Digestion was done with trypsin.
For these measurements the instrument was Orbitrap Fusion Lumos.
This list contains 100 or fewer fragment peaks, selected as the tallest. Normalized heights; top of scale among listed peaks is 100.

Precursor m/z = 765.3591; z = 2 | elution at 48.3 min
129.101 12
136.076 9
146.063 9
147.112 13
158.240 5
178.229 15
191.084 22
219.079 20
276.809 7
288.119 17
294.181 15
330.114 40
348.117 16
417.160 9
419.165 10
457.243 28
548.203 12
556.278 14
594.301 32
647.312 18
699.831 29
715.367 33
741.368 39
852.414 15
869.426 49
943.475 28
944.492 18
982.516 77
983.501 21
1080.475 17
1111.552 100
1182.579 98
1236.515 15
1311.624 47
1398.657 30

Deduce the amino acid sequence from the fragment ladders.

Precursor: m/z 765.3591; charge: 2+; neutral mass: 1528.704 Da.

Start at 19.018 (water plus a proton) and follow the y series from the C-terminus:
y1 147.112: +128.094 = K
y2 294.181: +147.069 = F
y3 457.243: +163.062 = Y
y4 594.301: +137.058 = H
y5 741.368: +147.067 = F
y6 869.426: +128.058 = Q
y7 982.516: +113.090 = L/I
y8 1111.552: +129.036 = E
y9 1182.579: +71.027 = A
y10 1311.624: +129.045 = E
y11 1398.657: +87.033 = S
Beyond the last y ion, up to the whole peptide (MH+): 131.05 = M

Reading from the N-terminal end, the b series starts at a proton (1.007):
b2 219.079: +218.072 = a gap consistent with A + M(+15.99), or M + S
b3 348.117: +129.038 = E
b4 419.165: +71.048 = A
b5 548.203: +129.038 = E

Sequence matched: MSEAELQFHYFK (theoretical mass 1528.702 Da). The ladders do not distinguish L from I.

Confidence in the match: 99%
Peak assignments: y8 1111.552 | y9 1182.579 | y7 982.516 | y6 869.426 | y10 1311.624 | b3-18 330.114 | y5 741.368 | y4 594.301 | y11 1398.657 | y11^2 699.831 | y3 457.243 | a2 191.084 | b2 219.079 | y10-18^2 647.312 | internal SEA 288.119 | b3 348.117 | y6-17 852.414 | b10 1236.515 | y2 294.181 | y8^2 556.278 | y1 147.112 | b5 548.203 | y1-18 129.101 | b4 419.165 | internal SEAE 417.160 | imm. Y 136.076